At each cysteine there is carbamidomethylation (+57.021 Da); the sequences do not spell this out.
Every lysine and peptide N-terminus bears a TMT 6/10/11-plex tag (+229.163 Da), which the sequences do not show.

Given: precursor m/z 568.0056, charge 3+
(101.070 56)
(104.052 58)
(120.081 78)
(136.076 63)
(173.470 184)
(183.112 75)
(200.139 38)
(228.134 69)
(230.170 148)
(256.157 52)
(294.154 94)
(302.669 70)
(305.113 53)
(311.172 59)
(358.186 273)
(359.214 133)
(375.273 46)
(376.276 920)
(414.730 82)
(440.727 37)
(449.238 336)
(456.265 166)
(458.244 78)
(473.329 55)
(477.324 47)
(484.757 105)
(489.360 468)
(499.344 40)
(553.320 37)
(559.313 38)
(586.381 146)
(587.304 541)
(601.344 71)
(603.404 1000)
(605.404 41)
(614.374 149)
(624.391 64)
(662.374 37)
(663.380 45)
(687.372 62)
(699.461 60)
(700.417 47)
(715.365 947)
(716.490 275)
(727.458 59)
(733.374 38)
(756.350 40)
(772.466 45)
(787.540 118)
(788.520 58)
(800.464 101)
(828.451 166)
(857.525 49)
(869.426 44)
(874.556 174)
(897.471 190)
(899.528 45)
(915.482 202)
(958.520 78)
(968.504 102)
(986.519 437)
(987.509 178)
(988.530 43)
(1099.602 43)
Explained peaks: y1 +K at 376.276; y2 +I at 489.360; y3 +N at 603.404; y4 +I at 716.490; y6 +SA at 874.556; b1 +E at 359.214; b2 +P at 456.265; b3 +M at 587.304; b4 +Q at 715.365; b5 +L at 828.451; b6 +S at 915.482; b7 +A at 986.519; b8 +I at 1099.602; y3-NH3 at 586.381; y4-NH3 at 699.461; y6-NH3 at 857.525; b6-H2O at 897.471; b7-H2O at 968.504; a3 at 559.313; a4 at 687.372; a7 at 958.520; int. IN-CO at 200.139; int. IN at 228.134; Q immonium at 101.070; M immonium at 104.052; tag ion at 230.170
Matches:
- EPMQLSAINIK 99%
Modifications: only the fixed ones | Elemental formula: C70[13C]8H134N16[15N]2O21S | Precursor error: +2.9 ppm | Cleavages seen: 10 of 10 | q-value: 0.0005 | Protein: Uncharacterized protein (CHLRE_02g103300v5, A0A2K3E2F5) | Protein positions: 497-507 | Organism: Chlamydomonas reinhardtii | Measured neutral mass: 1700.995 Da | Order not fixed by the main ion series: none

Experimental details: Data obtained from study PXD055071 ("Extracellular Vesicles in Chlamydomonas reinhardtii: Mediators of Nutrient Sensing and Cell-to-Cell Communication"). Material from Chlamydomonas reinhardtii was analysed. Experimental condition: material: extracellular vesicles from culture medium. The peptides come from proteins digested with trypsin. How were the spectra acquired? On Orbitrap Fusion, using HCD.